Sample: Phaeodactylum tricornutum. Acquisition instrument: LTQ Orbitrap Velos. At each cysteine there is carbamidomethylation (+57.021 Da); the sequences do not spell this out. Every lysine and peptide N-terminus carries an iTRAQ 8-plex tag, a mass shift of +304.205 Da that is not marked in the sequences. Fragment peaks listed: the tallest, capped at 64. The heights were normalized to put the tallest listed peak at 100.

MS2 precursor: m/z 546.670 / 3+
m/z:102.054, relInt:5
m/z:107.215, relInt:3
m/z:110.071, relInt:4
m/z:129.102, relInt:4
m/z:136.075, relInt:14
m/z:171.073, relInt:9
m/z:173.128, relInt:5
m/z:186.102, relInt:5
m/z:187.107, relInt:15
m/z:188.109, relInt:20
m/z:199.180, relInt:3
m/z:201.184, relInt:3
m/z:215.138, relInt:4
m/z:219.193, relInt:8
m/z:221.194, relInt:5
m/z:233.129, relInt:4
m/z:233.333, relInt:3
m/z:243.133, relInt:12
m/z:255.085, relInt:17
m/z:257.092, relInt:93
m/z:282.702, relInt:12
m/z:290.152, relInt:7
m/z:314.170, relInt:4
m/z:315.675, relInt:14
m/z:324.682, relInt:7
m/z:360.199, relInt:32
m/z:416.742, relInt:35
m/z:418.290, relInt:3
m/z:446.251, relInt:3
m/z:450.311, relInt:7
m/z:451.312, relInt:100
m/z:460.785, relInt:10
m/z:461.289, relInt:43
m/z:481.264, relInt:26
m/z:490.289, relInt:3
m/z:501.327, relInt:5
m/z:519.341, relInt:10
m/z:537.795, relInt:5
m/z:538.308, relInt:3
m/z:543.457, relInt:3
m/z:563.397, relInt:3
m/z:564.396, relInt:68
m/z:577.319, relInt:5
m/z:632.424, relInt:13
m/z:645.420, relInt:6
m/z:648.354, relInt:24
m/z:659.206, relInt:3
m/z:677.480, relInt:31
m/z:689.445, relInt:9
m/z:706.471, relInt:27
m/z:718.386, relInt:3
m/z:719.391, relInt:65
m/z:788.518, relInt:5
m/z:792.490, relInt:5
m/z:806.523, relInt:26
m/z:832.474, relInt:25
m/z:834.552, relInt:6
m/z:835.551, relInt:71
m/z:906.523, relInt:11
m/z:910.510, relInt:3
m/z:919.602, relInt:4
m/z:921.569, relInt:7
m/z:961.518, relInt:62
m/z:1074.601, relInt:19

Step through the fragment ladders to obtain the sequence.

The neutral mass is 1636.988 Da for the 3+ precursor at m/z 546.670.

Take water plus a proton (19.018) as the start and read the y series from the C-terminus:
y1 451.312: +432.294 = K(+304.21)
y2 564.396: +113.084 = L/I
y3 677.480: +113.084 = L/I
y4 806.523: +129.043 = E
y5 919.602: +113.079 = L/I
MH+ exceeds the last y ion by 718.39, corresponding to unidentified residues

b ions read from the N-terminal end; the starting point is a proton (1.007):
b2 490.289: +489.282 = a gap that may be A + N, or G + Q, after taking off the terminal +304.21 (this step gives no order)
b3 577.319: +87.030 = S
b4 648.354: +71.035 = A
b5 719.391: +71.037 = A
b6 832.474: +113.083 = L/I
b7 961.518: +129.044 = E
b8 1074.601: +113.083 = L/I
Beyond the last b ion, up to the whole peptide (MH+, less water): 545.38 = a gap that may be K(+304.21) + L/I (this step gives no order)

Putting the steps together: {489.282}SAALELLK. This is not a full sequence. I and L are not distinguished.

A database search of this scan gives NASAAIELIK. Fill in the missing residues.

(+304.21)-NA accounts for the 489.282 gap (calc. 489.285).
Whole peptide: calculated 1636.997 Da, measured 1636.988.

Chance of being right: 0.99
Matched peaks: 102.054 -> Imm-E | 215.138 -> IE-CO internal | 243.133 -> IE internal | 282.702 -> y2 2+ | 314.170 -> AIE internal | 451.312 -> y1 | 490.289 -> b2 | 564.396 -> y2 | 577.319 -> b3 | 648.354 -> b4 | 677.480 -> y3 | 719.391 -> b5 | 788.518 -> y4-H2O | 806.523 -> y4 | 832.474 -> b6 | 919.602 -> y5 | 961.518 -> b7 | 1074.601 -> b8